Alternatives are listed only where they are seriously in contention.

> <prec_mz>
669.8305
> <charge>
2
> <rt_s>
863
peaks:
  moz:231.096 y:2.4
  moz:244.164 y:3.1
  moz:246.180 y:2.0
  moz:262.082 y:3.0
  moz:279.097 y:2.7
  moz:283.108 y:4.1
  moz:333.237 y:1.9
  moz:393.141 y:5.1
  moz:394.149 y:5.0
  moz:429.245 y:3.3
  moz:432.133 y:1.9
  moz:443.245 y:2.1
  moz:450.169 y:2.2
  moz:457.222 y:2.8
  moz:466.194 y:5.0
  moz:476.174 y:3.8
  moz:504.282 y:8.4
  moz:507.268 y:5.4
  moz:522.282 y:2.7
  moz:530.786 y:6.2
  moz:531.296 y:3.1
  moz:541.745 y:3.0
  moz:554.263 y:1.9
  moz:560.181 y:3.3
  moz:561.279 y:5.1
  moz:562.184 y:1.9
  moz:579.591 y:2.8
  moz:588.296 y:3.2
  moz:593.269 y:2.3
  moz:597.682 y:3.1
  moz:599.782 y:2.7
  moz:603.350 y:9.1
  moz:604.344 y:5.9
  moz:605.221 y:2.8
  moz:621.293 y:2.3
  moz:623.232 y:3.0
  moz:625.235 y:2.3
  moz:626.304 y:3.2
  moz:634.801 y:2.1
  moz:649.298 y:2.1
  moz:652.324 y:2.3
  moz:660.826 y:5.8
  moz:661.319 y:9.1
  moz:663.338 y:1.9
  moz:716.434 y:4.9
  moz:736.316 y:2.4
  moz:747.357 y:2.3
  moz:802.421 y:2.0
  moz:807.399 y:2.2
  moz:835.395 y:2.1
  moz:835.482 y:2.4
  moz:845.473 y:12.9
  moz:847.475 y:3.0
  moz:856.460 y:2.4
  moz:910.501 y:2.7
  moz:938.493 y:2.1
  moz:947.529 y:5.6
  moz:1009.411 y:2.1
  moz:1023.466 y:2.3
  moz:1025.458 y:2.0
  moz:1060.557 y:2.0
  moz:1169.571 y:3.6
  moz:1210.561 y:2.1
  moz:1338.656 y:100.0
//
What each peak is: 504.282: y5; 603.350: y6 +V; 716.434: y7 +I; 845.473: y8 +E; 1060.557: y10 +NT; 530.786: y10^2; 588.296: y11^2 +D; 279.097: b2 +YD; 393.141: b3 +N; 623.232: b5 +TE; 736.316: b6 +I; 835.395: b7 +V; 429.245: y4-18; 476.174: b4-18; 605.221: b5-18; 660.826: precursor-18^2; 661.319: precursor-17^2; 1338.656: precursor
Candidate: YDNTEIVGDKGK (near certain)
Modified residues: none | Molecular formula: C57H91N15O22 | Share of listed intensity explained: 59% | Bond coverage: 7 of 11 | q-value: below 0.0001 | From protein: Predicted dehydrogenase (SAMN05444388_101633, A0A1M5H0A1) | Protein positions: 244-255

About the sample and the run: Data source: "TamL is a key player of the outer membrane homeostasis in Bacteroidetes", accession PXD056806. Sample organism: Flavobacterium johnsoniae. Experimental condition: medium: CYE medium. The proteins were cleaved with trypsin. Instrument | timsTOF Pro.